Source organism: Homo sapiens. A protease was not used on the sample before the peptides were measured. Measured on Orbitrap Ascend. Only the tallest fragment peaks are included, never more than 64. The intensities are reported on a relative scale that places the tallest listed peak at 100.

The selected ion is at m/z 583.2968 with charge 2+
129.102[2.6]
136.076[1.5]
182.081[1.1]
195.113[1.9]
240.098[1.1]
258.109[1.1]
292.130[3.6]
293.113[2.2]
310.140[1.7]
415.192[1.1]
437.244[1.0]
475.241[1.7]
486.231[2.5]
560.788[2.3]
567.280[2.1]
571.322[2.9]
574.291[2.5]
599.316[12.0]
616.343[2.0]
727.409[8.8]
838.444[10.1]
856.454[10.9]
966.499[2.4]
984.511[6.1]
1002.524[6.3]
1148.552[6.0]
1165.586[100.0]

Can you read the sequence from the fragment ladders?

The neutral mass of the precursor (m/z 583.2968, 2+) is 1164.579 Da.

y ions read from the C-terminal end; the starting point is water plus a proton (19.018):
y1 182.081: +163.063 = Y
y2 310.140: +128.059 = Q
y4 567.280: +257.140 = perhaps E + K, or R + T (order unknown)
From the end of the y ladder to the whole peptide (MH+): 598.31 = a stretch that the mass alone does not identify

b series, read from the N-terminus, beginning at a proton (1.007):
b? 415.192: +414.185 = a stretch that the mass alone does not identify
b? 486.231: +71.039 = A
b? 599.316: +113.085 = L/I
b? 727.409: +128.093 = K
b? 856.454: +129.045 = E
b? 984.511: +128.057 = Q
From the last b ion up to MH+ less water: 163.06 = Y

From these steps alone: [gap 414.185]ALKEQY. I and L are not distinguished.

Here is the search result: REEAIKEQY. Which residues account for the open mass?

414.185 Da is REE, whose residues add up to 414.186.
Calculated mass 1164.578 Da; observed 1164.579 Da.

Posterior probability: 99%
Explained peaks: 136.076 (imm(Y)), 182.081 (y1+), 292.130 (y2-H2O+), 293.113 (y2-NH3+), 310.140 (y2+), 415.192 (b3+), 486.231 (b4+), 567.280 (y4+), 571.322 (a5+), 574.291 (p-H2O++), 599.316 (b5+), 727.409 (b6+), 838.444 (b7-H2O+), 856.454 (b7+), 966.499 (b8-H2O+), 984.511 (b8+), 1165.586 (p+)